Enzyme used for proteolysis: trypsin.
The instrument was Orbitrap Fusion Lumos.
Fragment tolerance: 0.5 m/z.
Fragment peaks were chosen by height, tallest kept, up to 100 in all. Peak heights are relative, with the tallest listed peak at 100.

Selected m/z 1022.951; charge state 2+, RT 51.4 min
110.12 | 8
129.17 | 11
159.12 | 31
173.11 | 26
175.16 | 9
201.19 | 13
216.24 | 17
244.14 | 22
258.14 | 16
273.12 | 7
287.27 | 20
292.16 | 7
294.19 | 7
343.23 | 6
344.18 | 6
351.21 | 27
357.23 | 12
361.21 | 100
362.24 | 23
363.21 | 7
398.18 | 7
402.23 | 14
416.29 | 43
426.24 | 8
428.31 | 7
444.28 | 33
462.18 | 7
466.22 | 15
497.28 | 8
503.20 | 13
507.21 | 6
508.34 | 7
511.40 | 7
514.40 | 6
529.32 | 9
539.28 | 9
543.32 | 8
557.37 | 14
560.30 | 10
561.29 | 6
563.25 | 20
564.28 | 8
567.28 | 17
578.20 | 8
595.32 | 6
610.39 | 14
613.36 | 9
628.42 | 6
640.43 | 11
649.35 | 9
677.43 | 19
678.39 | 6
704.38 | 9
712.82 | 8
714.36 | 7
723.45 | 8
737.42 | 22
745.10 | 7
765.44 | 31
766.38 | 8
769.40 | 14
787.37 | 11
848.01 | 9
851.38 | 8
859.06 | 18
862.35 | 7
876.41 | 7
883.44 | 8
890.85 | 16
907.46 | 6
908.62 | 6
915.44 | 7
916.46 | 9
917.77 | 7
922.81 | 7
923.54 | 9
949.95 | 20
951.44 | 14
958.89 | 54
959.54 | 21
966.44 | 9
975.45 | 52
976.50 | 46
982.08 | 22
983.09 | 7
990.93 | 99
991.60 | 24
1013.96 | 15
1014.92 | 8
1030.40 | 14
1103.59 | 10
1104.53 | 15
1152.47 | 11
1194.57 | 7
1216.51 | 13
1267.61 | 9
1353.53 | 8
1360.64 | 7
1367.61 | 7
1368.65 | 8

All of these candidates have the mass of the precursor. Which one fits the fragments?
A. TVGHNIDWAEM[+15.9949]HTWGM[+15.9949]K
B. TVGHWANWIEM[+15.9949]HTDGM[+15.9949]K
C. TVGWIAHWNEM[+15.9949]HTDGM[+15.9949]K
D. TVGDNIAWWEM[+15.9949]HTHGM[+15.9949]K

(C)
The counts of b and y ions that match are 14 for A, 15 for B, 20 for C and 9 for D.

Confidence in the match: 99%
Explained peaks: 294.19 y(2), 351.21 y(3), 466.22 y(4), 567.28 y(5), 704.38 y(6), 851.38 y(7), 201.19 b(2), 258.14 b(3), 444.28 b(4), 557.37 b(5), 628.42 b(6), 765.44 b(7), 951.44 b(8), 1194.57 b(10), 848.01 b(14)++, 876.41 b(15)++, 949.95 b(16)++, 129.17 y(1)-H2O, 426.24 b(4)-H2O, 610.39 b(6)-H2O, 173.11 a(2), 416.29 a(4), 529.32 a(5), 737.42 a(7), 1013.96 parent-H2O++, 110.12 immonium H, 159.12 immonium W, 766.38 b(7) iso1